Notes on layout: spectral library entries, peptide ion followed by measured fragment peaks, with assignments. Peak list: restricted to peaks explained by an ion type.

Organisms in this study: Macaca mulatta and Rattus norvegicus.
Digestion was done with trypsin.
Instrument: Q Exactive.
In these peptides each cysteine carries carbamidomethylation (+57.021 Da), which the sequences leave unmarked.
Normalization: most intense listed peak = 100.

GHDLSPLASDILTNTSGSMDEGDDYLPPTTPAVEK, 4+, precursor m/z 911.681
258.142	2	y2-H2O
268.163	1	PAV internal
276.153	2	y2
282.179	1	PLA internal
288.079	2	GDD internal
310.110	3	b3
316.147	1	DLS internal
369.210	2	SPLA internal
396.202	3	b8 2+
397.203	4	PPTT internal
417.120	2	DEGD internal
421.731	6	y8 2+
423.194	3	b4
461.252	1	y9-H2O 2+
470.256	47	y9 2+
484.236	4	PLASD internal
488.226	1	b10-H2O 2+
492.215	3	b5-H2O
497.231	2	b10 2+
510.225	9	b5
543.308	12	y5
553.769	2	b11 2+
565.291	2	PPTTPA internal
597.322	1	PLASDI internal
644.356	3	y6
720.362	6	b7
745.402	5	y7
768.379	2	b15 2+
773.382	1	b8-H2O
791.397	6	b8
842.453	17	y8
878.433	2	b9
921.496	4	y9-H2O
939.505	100	y9
975.448	1	b10-H2O
993.454	12	b10
1052.599	4	y10
1088.533	2	b11-H2O
1106.537	11	b11
1201.601	1	b12-H2O
1206.507	2	b24-NH3 2+
1215.010	2	b24 2+
1219.622	10	b12
1302.667	2	b13-H2O
1320.672	5	b13
1434.712	3	b14
Confidence: 0.99